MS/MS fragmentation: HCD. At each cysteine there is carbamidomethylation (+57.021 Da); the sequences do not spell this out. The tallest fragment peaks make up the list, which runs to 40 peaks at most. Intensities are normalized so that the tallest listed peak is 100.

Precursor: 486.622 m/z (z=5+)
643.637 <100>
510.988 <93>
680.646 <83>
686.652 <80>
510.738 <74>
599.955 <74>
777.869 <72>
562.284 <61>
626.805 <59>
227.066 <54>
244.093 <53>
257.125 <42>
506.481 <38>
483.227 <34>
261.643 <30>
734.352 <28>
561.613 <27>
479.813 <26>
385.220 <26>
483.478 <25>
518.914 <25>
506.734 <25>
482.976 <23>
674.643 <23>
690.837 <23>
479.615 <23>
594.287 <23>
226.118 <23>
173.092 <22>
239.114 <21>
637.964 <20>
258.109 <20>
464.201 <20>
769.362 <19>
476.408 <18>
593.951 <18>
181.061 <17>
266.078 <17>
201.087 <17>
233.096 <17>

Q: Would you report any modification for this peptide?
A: Negative.

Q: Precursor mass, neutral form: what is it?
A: Result 2428.074 Da; calc: (m/z − 1.00728) × 5.

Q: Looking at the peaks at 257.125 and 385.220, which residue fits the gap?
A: Gap 128.095: lysine (K), residue mass 128.095.

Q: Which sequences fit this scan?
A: DQGAEMDKSSQETQRSEHKTH
Probability correct: 0.99

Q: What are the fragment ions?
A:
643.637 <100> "y16+++"
510.988 <93> "unassigned"
680.646 <83> "unassigned"
686.652 <80> "y17+++"
510.738 <74> "unassigned"
599.955 <74> "y15+++"
777.869 <72> "y13++"
562.284 <61> "y9++"
626.805 <59> "y10++"
227.066 <54> "b2-NH3"
244.093 <53> "b2"
257.125 <42> "y2"
506.481 <38> "unassigned"
483.227 <34> "unassigned"
261.643 <30> "y4++"
734.352 <28> "y12++"
561.613 <27> "y14+++"
479.813 <26> "unassigned"
385.220 <26> "y3"
483.478 <25> "unassigned"
518.914 <25> "y13+++"
506.734 <25> "unassigned"
482.976 <23> "unassigned"
674.643 <23> "unassigned"
690.837 <23> "y11++"
479.615 <23> "unassigned"
594.287 <23> "unassigned"
226.118 <23> "unassigned"
173.092 <22> "internal-AE-CO"
239.114 <21> "y2-H2O"
637.964 <20> "unassigned"
258.109 <20> "internal-QE"
464.201 <20> "unassigned"
769.362 <19> "y13-NH3++"
476.408 <18> "unassigned"
593.951 <18> "unassigned"
181.061 <17> "unassigned"
266.078 <17> "unassigned"
201.087 <17> "internal-AE"
233.096 <17> "unassigned"

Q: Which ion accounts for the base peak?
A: Peak m/z 643.637 -> y16+++: the last 16 residues (MDKSSQETQRSEHKTH), charge 3+.

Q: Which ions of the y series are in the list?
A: y2, y3, y4, y9, y10, y11, y12, y13, y14, y15, y16 and y17.

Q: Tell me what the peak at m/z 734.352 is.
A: It is y12++ at m/z 734.352: the last 12 residues (SQETQRSEHKTH), charge 2+.